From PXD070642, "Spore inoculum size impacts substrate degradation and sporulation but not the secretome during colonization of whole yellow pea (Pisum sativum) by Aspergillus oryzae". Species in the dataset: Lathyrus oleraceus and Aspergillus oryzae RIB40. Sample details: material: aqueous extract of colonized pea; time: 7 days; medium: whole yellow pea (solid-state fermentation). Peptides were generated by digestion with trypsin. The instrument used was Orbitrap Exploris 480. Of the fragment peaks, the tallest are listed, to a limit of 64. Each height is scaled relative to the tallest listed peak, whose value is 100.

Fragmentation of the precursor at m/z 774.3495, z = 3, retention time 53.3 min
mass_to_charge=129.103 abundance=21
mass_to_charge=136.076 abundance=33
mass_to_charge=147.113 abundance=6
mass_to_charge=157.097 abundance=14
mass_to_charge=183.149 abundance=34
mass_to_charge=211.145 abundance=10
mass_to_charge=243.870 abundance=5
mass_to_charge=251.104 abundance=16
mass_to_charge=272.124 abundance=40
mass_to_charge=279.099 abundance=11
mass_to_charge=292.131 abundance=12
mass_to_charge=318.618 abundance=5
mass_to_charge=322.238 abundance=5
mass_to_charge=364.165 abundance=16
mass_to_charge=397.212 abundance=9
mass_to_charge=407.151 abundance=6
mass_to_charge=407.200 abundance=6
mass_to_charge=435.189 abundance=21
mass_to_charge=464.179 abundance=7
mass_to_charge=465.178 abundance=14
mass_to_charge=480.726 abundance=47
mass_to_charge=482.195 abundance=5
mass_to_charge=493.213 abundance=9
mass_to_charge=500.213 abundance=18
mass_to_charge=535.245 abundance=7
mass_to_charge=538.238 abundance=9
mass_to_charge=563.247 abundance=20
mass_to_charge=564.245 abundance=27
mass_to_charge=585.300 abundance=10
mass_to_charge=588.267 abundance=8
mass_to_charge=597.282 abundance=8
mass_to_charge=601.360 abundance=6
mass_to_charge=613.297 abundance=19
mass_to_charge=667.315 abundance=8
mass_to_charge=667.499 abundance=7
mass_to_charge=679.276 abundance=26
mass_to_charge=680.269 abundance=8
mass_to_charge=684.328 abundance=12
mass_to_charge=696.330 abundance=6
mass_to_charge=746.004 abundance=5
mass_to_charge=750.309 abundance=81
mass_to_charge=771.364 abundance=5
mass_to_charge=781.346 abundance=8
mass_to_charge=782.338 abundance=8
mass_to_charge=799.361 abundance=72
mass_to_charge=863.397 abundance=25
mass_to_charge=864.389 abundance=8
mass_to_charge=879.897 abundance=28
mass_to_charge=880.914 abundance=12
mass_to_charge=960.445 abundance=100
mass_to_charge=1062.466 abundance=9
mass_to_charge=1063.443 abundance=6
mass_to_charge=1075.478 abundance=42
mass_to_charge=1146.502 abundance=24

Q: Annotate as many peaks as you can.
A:
m/z 147.11: y1 +K
m/z 364.17: y3 +GC[Carbamidomethyl]
m/z 493.21: y4 +E
m/z 564.25: y5 +A
m/z 679.28: y6 +D
m/z 750.31: y7 +A
m/z 863.40: y8 +I
m/z 960.45: y9 +P
m/z 480.73: y9 2+
m/z 1075.48: y10 +D
m/z 538.24: y10 2+
m/z 1146.50: y11 +A
m/z 879.90: y18 2+
m/z 157.10: b2 +GV
m/z 272.12: b3 +D
m/z 435.19: b4 +Y
m/z 563.25: b5 +Q
m/z 1062.47: b11
m/z 129.10: a2
m/z 183.15: internal PI-CO
m/z 211.15: internal PI
m/z 251.10: internal DY-CO
m/z 279.10: internal DY
m/z 292.13: internal YQ
m/z 397.21: internal LADP
m/z 500.21: internal PGGSSN
m/z 136.08: immonium Y

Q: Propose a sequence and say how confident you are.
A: GVDYQPGGSSNLADPIADAEGC[Carbamidomethyl]K
Assignment confidence: confident, 99%

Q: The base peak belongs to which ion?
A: Peak at m/z 960.445, assigned y9: the last 9 residues (PIADAEGCK), charge 1+.

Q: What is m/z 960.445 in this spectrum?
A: m/z 960.445 is due to y9, that is, the last 9 residues (PIADAEGCK), charge 1+.

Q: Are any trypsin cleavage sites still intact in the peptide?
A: Missed sites: 0.